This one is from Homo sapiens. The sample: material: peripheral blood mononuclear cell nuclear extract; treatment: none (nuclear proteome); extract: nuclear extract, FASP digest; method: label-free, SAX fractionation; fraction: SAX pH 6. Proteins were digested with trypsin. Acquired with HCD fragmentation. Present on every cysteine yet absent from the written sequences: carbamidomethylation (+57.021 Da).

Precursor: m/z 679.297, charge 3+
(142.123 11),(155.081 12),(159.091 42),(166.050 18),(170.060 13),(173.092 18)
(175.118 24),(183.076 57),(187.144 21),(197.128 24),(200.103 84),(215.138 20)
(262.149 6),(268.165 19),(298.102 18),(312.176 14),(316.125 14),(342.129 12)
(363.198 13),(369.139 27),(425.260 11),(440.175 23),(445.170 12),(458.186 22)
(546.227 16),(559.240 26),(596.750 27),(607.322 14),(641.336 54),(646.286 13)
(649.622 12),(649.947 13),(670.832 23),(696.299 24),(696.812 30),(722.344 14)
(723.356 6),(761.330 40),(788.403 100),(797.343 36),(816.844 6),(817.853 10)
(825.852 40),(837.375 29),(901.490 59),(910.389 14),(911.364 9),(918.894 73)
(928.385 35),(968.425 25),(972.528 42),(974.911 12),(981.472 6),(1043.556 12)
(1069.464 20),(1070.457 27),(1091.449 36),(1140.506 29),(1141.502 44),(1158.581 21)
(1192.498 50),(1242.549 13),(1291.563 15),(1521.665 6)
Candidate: AQWEETVTYMTHCHSR, probability 99%
Mods: only the fixed ones; Elemental formula: C86H126N26O28S2; Intensity explained: 44%; Cleavages seen: 13 of 15; Source protein: Nesprin-3 (SYNE3, Q6ZMZ3); Organism: Homo sapiens; Neutral mass: 2034.869 Da
Matched peaks: immonium W = 159.091, y1 = 175.118, b2-NH3 = 183.076, b2 = 200.103, y2 = 262.149, int WEE = 445.170, y8²⁺ = 546.227, y4 = 559.240, y9²⁺ = 596.750, y10²⁺ = 646.286, y5 = 696.299, y11²⁺ = 696.812, y12²⁺ = 761.330, y6 = 797.343, y13-H2O²⁺ = 816.844, y13²⁺ = 825.852, y7-NH3 = 911.364, y14²⁺ = 918.894, y7 = 928.385, y8 = 1091.449, y9 = 1192.498, y10 = 1291.563, y12 = 1521.665
Probable second peptide in the scan: ITATMDDMLSTR [z=2] - b2 = 215.138, y3 = 363.198, y5 = 607.322, y6 = 722.344, y7 = 837.375, y9 = 1069.464, y10 = 1140.506